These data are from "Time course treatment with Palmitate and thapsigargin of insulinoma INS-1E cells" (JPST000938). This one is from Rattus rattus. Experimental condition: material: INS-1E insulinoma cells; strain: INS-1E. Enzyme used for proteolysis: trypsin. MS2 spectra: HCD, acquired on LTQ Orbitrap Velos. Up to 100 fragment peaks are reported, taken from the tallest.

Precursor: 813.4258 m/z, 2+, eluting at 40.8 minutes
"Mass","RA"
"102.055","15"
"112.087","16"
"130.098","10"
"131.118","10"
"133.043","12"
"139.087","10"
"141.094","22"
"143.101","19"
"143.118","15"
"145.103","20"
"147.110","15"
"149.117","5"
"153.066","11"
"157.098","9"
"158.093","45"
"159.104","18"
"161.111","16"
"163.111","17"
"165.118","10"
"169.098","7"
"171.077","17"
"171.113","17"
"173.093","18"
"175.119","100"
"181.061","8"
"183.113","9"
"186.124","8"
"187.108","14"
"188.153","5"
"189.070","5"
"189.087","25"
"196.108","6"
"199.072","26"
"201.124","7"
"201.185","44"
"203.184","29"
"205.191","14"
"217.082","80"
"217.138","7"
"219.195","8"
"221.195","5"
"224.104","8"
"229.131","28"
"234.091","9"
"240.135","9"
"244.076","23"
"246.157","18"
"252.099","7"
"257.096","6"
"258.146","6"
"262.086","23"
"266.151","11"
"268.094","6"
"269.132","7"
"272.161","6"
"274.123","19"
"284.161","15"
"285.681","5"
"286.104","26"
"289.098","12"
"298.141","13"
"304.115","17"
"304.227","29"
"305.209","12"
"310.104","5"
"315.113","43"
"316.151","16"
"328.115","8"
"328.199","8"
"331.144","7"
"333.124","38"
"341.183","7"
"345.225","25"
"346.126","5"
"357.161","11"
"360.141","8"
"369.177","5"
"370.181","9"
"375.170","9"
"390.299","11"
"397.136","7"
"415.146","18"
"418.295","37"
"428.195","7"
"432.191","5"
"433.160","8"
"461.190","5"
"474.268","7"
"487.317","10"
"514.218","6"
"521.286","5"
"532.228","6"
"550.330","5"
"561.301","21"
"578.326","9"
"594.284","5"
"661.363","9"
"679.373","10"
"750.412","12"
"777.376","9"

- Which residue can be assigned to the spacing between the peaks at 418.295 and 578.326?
  Difference 160.031, in line with cysteine (C) with carbamidomethylation (residue mass 160.031).

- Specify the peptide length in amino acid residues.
  12 residues long.

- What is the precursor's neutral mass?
  In daltons, 1624.837, from (m/z − 1.00728) × 2.

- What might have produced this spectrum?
  [iTRAQ8plex]-LC[Carbamidomethyl]TAVSESEVAR
Reliability: confident
Also possible: none in contention

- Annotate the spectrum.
  y1 175.12
y2 246.16
y3 345.23
y4 474.27
y5 561.30
y7 777.38
b1 418.30
b2 578.33
b3 679.37
b4 750.41
y1-NH3 158.09
y2-NH3 229.13
y3-NH3 328.20
b3-H2O 661.36
a1 390.30
a2 550.33
int AVS-H2O 240.14
int AVS 258.15
int TAV 272.16
int SES-H2O 286.10
int VSE-H2O 298.14
int SES 304.12
int C[Carbamidomethyl]TA-H2O 315.11
int VSE 316.15
int ESE-H2O 328.12
int C[Carbamidomethyl]TA 333.12
int ESE 346.13
int C[Carbamidomethyl]TAV 432.19
int SESE 433.16
imm E 102.06
imm R-NH3 112.09
imm C(cam) 133.04
whole tag 305.21

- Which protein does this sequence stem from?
  Mitochondrial-processing peptidase subunit beta (Pmpcb, Q03346, Rattus norvegicus), residues 388 to 399.

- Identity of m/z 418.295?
  The peak at m/z 418.295 belongs to b1, i.e. the first residue (L), charge 1+.

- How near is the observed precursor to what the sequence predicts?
  Since the calculated m/z is 813.4271, the error works out to -1.6 ppm.

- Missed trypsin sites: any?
  No missed sites.